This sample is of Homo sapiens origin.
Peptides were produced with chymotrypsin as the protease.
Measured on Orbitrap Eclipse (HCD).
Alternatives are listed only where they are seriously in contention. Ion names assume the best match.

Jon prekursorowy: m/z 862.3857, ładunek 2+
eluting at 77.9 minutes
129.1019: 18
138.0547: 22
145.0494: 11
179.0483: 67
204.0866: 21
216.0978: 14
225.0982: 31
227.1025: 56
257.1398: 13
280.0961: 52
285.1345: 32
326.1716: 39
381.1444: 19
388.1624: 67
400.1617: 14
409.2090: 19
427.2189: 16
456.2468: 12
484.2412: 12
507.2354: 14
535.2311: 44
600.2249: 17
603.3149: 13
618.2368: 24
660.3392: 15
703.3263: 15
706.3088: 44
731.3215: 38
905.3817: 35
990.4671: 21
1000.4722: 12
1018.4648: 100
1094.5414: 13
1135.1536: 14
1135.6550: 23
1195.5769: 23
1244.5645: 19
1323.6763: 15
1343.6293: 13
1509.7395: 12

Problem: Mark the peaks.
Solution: y1+ (179.0483); b2+ (225.0982); internal-PE (227.1025); y2+ (280.0961); internal-PEV (326.1716); y3+ (381.1444); b3+ (388.1624); internal-PEVT (427.2189); internal-PDTGI (484.2412); a4+ (507.2354); b4+ (535.2311); y6+ (706.3088); b8+ (905.3817); a9+ (990.4671); b9+ (1018.4648); b11+ (1244.5645); b12+ (1343.6293)

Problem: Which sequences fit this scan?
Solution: SHYFPDTGIPEVTTC(+57.02)
Confidence: 99%
Not ruled out: none found

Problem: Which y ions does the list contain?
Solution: y1, y2, y3 and y6.

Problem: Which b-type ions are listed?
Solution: b2, b3, b4, b8, b9, b11 and b12.

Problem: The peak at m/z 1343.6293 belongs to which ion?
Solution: You are looking at b12+ at m/z 1343.6293, which corresponds to the first 12 residues (SHYFPDTGIPEV), charge 1+.